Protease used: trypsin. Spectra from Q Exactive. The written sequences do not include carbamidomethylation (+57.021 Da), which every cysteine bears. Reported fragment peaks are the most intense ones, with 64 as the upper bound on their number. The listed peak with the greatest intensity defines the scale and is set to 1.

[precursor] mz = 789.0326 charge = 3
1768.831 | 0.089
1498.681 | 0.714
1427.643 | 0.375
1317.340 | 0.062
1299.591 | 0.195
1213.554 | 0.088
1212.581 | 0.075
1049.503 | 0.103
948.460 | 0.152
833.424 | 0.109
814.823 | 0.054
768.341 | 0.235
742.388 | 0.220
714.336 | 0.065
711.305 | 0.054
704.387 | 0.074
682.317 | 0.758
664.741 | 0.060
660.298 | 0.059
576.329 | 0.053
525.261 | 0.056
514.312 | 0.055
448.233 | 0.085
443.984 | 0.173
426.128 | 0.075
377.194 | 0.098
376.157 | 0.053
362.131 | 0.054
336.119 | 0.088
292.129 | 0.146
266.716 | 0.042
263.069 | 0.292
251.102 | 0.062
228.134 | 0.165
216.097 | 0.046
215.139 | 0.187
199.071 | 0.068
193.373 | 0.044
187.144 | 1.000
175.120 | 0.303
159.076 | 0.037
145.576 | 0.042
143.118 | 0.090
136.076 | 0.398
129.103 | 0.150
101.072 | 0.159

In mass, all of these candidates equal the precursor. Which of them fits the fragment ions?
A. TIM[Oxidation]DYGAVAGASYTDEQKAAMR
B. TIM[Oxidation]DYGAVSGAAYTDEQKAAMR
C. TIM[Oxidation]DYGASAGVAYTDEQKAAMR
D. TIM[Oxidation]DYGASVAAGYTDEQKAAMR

(A)
Counting the matched b and y ions gives 15 for A, 12 for B, 11 for C and 11 for D.

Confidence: 99%
Explained peaks: 101.072 -> immonium Q, 136.076 -> immonium Y, 159.076 -> int(AS), 175.120 -> y1, 187.144 -> a2, 215.139 -> b2, 216.097 -> int(GAS), 228.134 -> int(GAV), 251.102 -> int(SY), 263.069 -> int(M[Oxidation]D), 292.129 -> int(YGA), 336.119 -> int(DYG), 377.194 -> y3, 448.233 -> y4, 525.261 -> y9²⁺, 576.329 -> y5, 704.387 -> y6, 714.336 -> y13²⁺, 833.424 -> y7, 948.460 -> y8, 1049.503 -> y9, 1212.581 -> y10, 1299.591 -> y11, 1427.643 -> y13, 1498.681 -> y14